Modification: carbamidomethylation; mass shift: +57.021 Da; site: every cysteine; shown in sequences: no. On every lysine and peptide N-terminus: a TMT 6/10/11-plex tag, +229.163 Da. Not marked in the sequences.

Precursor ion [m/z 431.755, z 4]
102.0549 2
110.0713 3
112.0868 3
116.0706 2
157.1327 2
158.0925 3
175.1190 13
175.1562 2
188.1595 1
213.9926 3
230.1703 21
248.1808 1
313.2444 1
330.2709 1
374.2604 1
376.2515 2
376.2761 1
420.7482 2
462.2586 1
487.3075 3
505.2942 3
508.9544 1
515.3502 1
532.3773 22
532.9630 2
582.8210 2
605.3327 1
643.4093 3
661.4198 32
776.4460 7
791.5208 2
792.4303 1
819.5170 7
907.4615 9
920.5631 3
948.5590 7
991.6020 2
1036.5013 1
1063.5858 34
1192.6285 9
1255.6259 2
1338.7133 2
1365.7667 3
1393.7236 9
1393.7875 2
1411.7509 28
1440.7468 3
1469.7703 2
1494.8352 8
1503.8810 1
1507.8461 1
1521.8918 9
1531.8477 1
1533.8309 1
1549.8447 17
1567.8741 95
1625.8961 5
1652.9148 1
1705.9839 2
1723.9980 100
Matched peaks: {"E immonium": 102.0549, "R-NH3 immonium": 112.0868, "y1-NH3": 158.0925, "y1": 175.1190, "cleaved tag": 230.1703, "b2": 462.2586, "y2-NH3": 515.3502, "y2": 532.3773, "y3-H2O": 643.4093, "y3": 661.4198, "y4": 776.4460, "a3": 791.5208, "b3": 819.5170, "a4": 920.5631, "b4": 948.5590, "b5": 1063.5858, "b6": 1192.6285, "y7": 1393.7875, "precursor": 1723.9980}
Best candidate: TMKEDEKR, probability 99%
Modified residues: only the fixed ones | Intensity explained: 53% | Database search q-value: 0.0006 | Protein: Apoptosis-inducing factor 1, mitochondrial (AIFM1, O95831) | Position in protein: 87-94 | Taxon: Homo sapiens | Order not shown by the fragments: none

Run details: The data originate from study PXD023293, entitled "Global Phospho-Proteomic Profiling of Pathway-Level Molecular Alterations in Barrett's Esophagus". The biological source of the sample is Homo sapiens. Conditions of this sample: material: esophageal biopsy; multiplexed: Barrett's esophagus, paired adjacent normal and non-Barrett's control biopsies. Digested with trypsin. The mass spectrometer was Q Exactive HF-X. Multiply charged fragments may be listed at their singly charged m/z, since the data were charge-deconvoluted.